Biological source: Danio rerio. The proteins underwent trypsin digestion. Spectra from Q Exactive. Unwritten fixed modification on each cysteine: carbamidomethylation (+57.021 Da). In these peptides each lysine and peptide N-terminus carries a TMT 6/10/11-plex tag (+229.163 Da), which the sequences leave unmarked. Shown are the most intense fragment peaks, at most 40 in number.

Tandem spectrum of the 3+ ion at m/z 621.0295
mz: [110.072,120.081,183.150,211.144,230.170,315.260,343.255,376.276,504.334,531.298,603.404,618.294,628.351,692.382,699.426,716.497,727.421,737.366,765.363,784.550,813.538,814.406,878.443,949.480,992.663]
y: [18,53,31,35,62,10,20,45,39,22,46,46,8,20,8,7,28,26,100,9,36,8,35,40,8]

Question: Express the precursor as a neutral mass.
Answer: M = (m/z − 1.00728) × 3 = 1860.067 Da.

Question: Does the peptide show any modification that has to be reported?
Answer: None to report.

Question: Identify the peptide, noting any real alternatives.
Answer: DESGFLAVPLVQK
Estimated confidence: 0.99

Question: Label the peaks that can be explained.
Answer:
- y1, 376.276
- y2, 504.334
- y3, 603.404
- y5, 813.538
- b4, 618.294
- b5, 765.363
- b6, 878.443
- b7, 949.480
- a5, 737.366
- internal PL-CO, 183.150
- internal PL, 211.144
- Imm-F, 120.081
- intact tag, 230.170